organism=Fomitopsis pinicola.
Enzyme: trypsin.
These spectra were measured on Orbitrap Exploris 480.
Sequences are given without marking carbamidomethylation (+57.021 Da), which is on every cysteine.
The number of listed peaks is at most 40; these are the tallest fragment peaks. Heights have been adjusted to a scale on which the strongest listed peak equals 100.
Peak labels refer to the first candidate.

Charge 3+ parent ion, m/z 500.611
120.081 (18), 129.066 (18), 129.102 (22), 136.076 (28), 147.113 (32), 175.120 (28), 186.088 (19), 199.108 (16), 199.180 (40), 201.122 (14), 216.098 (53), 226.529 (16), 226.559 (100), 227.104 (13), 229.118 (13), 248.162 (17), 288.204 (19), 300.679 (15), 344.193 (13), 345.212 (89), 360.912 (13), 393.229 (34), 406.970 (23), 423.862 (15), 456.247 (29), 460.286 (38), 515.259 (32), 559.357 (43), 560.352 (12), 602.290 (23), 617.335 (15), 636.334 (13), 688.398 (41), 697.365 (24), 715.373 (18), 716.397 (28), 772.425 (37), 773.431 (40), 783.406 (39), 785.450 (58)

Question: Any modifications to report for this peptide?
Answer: Negative.

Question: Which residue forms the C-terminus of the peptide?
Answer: Residue: arginine (R).

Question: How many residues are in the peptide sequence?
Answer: 13 amino acid residues.

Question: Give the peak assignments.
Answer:
m/z 785.450: y7
m/z 559.357: y5
m/z 688.398: y6
m/z 460.286: y4
m/z 393.229: y7++
m/z 515.259: b4
m/z 175.120: y1
m/z 697.365: b6-H2O
m/z 715.373: b6

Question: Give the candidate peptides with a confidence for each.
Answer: RKDDISPEVSVVR
Confidence in the match: confident, 98%
Other possibilities: none

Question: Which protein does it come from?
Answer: DNA-directed RNA polymerase subunit beta (RPB2, Q5S3M7), residues 192 to 204; it is shared, with other genes numbering 4.

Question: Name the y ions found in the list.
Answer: y1, y4, y5, y6 and y7.

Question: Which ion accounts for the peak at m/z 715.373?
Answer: The peak at m/z 715.373 is assigned to b6, which represents the first 6 residues (RKDDIS), charge 1+.

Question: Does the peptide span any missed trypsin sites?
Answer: The enzyme failed to cut after R1 and K2, giving a count of 2.